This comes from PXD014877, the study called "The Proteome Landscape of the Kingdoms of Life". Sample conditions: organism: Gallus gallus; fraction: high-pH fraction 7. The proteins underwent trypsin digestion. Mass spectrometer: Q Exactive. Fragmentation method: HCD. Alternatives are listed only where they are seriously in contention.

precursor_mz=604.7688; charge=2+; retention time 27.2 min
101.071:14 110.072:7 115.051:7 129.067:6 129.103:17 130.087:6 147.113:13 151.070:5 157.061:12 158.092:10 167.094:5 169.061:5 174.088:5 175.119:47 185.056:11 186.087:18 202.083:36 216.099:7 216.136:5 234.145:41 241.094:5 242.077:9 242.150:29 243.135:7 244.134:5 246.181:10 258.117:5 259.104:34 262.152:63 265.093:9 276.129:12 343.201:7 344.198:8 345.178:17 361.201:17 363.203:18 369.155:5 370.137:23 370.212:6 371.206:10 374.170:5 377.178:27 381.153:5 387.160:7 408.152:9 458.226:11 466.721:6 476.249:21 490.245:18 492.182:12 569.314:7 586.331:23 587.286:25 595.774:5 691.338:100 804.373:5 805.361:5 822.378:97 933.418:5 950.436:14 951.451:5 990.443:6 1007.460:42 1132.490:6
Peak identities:
ion	m/z
Imm-Q	101.07
y1-NH3	158.09
a2	174.09
y1	175.12
b2-NH3	185.06
internal GQ	186.09
b2	202.08
internal SQ	216.10
b3-H2O	241.09
b3-NH3	242.08
b3	259.10
y2	262.15
b4-H2O	369.16
b4-NH3	370.14
y3	377.18
b4	387.16
y8-H2O 2+	466.72
y4	476.25
y6	691.34
y7-H2O	804.37
y7	822.38
y8-NH3	933.42
y8	950.44
y9	1007.46
Putative peptide: SNGQMSQVDSR
P(correct): 0.99
Mass error: -1.7 ppm
Cleavages seen: 8 of 10
From protein: OTU domain-containing protein 4 (OTUD4, A0A8V0XSK6)
Organism: Gallus gallus
Neutral mass: 1207.523 Da
Residues the ladder does not order: S1-N2, S6-Q7